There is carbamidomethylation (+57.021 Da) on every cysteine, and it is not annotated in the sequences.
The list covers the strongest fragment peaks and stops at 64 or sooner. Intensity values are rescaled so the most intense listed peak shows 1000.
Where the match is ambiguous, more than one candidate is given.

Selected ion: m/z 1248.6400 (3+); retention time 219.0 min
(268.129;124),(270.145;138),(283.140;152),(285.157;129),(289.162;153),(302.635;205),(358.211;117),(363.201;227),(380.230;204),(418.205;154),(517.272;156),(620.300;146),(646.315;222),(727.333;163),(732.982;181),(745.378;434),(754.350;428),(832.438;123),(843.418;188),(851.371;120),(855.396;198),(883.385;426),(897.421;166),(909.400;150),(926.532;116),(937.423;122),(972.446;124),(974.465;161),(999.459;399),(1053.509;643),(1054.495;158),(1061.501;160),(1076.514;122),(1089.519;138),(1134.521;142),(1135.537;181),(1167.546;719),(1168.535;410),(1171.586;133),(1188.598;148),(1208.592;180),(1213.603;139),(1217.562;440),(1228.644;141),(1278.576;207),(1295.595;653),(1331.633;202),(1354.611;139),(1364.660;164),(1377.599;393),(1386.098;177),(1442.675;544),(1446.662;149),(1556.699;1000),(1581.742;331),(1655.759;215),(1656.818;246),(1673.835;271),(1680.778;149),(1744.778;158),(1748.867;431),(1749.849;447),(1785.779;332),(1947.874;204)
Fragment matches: 754.35 is y7 | 883.39 is y8 | 1053.51 is y10 | 1167.55 is y11 | 1295.60 is y12 | 1442.68 is y13 | 1556.70 is y14 | 1655.76 is y15 | 1947.87 is y17 | 974.47 is y17++ | 1673.84 is y29++ | 270.15 is b2 | 1749.85 is b30++ | 1278.58 is y12-NH3 | 1135.54 is y20-H2O++ | 380.23 is b3-H2O | 1228.64 is b10-H2O | 358.21 is int PFL | 620.30 is int PFLFD
Peptide call: [Acetyl]-LNKPFLFDTKPLIVQYEVNFQNGIECGGAYVK - 0.65; alternatively LNK[Acetyl]PFLFDTKPLIVQYEVNFQNGIECGGAYVK - 0.25
Localization is not certain.
From protein: Calnexin (CANX, P27824)
Taxon: Homo sapiens
Precursor neutral mass: 3742.898 Da

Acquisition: Sample: Homo sapiens. Conditions of this sample: strain: OVISE; material: cultured cells; genotype: ARID1A mutant with tet-inducible wild-type ARID1A; treatment: vehicle (DMSO); time: 96 h; medium: RPMI 1640 with 10% fetal calf serum. The sample was digested using trypsin. Fragmentation | HCD.